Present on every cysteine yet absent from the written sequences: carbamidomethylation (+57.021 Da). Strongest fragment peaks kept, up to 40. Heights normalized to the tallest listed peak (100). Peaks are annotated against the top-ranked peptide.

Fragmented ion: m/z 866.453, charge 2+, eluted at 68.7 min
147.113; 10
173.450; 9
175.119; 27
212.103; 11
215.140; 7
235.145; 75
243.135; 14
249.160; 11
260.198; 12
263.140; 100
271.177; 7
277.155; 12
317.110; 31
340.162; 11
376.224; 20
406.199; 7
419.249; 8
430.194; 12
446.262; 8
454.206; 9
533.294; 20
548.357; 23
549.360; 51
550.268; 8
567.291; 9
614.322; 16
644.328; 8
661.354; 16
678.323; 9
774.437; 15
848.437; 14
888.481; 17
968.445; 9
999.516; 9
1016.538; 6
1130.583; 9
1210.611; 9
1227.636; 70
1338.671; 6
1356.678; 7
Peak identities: 147.113 [y1] | 260.198 [y2] | 446.262 [y4] | 533.294 [y5] | 661.354 [y6] | 774.437 [y7] | 888.481 [y8] | 1016.538 [y9] | 1130.583 [y10] | 1227.636 [y11] | 614.322 [y11++] | 1356.678 [y12] | 263.140 [b2] | 376.224 [b3] | 644.328 [y6-NH3] | 999.516 [y9-NH3] | 1210.611 [y11-NH3] | 1338.671 [y12-H2O] | 235.145 [a2] | 212.103 [int PN] | 215.140 [int LE-CO] | 243.135 [int LE] | 249.160 [int YL-CO] | 277.155 [int YL] | 340.162 [int PNQ] | 406.199 [int YLE] | 454.206 [int PNQN] | 567.291 [int PNQNL]
Peptide call: VYLEPNQNLQSGEIK [99%]
Chemical formula: C76H122N20O26
Share of listed intensity explained: 72%
Bond coverage: 12 of 14
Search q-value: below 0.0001
Protein's organism: Fusobacterium nucleatum

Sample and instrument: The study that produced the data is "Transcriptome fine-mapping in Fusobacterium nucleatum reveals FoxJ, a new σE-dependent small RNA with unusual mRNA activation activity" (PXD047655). The sample is from Fusobacterium nucleatum subsp. nucleatum ATCC 23726. Experimental condition: strain: ATCC 23726; material: cells; genome: NZ_CP028109.1. Digestion protease: trypsin. The spectra come from Orbitrap Fusion, and fragmentation was by HCD.